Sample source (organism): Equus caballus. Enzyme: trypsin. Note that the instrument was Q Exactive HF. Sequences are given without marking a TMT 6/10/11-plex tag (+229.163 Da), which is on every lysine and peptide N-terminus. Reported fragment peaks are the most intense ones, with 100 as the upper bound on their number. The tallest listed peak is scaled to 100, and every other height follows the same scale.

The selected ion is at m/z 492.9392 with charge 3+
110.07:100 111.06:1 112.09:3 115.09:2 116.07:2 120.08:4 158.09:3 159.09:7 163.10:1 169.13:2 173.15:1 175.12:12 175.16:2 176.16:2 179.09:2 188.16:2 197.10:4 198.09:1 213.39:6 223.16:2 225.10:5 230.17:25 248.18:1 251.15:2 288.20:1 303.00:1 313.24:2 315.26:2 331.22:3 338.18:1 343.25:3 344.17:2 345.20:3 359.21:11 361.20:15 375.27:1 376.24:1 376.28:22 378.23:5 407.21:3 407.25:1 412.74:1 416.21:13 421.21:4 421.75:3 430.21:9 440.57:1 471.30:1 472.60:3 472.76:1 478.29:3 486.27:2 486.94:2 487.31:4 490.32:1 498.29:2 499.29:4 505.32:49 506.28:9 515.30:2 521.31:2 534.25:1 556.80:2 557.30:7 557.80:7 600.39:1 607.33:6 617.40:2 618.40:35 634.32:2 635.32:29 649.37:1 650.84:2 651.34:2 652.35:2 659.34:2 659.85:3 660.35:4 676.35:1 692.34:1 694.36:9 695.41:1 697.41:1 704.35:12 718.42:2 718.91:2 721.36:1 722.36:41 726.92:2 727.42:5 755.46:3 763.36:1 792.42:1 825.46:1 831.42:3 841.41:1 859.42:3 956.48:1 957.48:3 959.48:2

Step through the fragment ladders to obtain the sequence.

The precursor at m/z 492.9392 with charge 3+ has a neutral mass of 1475.796 Da.

With water plus a proton (19.018) as the starting point, the y ladder from the C-terminus reads:
y1 376.28: +357.26 = K(+229.16)
y2 505.32: +129.04 = E
y3 618.40: +113.08 = L/I
y4 755.46: +137.06 = H
From the final y ion to the full peptide (MH+): 721.34 = an unresolved gap

b ladder, starting at 1.007 for a proton, read from the N-terminus:
b1 359.21: +358.20 = E with the terminal +229.16
b2 506.28: +147.07 = F
b3 635.32: +129.04 = E
b4 722.36: +87.04 = S
b5 859.42: +137.06 = H
MH+ less water exceeds the last b ion by 599.37, corresponding to an unresolved gap

EFESHLEK is the matched peptide, and its calculated mass is 1475.803 Da. The mass differences alone cannot distinguish L from I.

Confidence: 99%
Assigned peaks:
mz,ion
110.07,Imm-H
120.08,Imm-F
197.10,int. SH-CO
223.16,int. HL-CO
225.10,int. SH
230.17,cleaved tag
251.15,int. HL
331.22,a1
338.18,int. SHL
359.21,b1
376.28,y1
378.23,y4(2+)
412.74,y5-H2O(2+)
421.21,b5-H2O(2+)
421.75,y5(2+)
430.21,b5(2+)
478.29,a2
486.27,y6(2+)
486.94,parent-H2O(3+)
487.31,y2-H2O
505.32,y2
506.28,b2
600.39,y3-H2O
607.33,a3
618.40,y3
635.32,b3
694.36,a4
704.35,b4-H2O
722.36,b4
755.46,y4
825.46,y5-NH3
831.42,a5
841.41,b5-H2O
859.42,b5